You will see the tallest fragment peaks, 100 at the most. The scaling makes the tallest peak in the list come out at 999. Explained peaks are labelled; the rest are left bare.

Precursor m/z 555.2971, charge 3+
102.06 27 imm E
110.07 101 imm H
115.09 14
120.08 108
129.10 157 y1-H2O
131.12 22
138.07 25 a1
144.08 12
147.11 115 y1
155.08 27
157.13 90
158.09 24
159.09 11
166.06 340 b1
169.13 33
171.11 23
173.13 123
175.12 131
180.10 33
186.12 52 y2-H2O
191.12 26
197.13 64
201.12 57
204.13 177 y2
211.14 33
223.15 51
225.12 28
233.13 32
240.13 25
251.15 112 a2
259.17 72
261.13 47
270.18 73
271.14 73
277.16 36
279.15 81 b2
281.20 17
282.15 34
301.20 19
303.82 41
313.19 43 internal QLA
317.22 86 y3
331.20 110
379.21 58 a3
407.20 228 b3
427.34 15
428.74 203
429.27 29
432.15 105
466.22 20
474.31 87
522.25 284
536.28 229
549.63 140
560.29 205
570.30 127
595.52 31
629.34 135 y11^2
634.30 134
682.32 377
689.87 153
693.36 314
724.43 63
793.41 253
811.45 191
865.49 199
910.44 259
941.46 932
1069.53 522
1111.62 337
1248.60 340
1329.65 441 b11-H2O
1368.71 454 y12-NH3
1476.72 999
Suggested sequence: [Formyl]-HIQLAIRNDEELGK (weak)

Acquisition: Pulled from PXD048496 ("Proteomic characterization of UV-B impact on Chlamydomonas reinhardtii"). Species: Chlamydomonas reinhardtii. Conditions of this sample: material: cells, membrane-enriched pellet; treatment: UV-B; time: 16 h; medium: High Salt Medium. Proteins were subjected to digestion with trypsin. Data acquired on Q Exactive HF.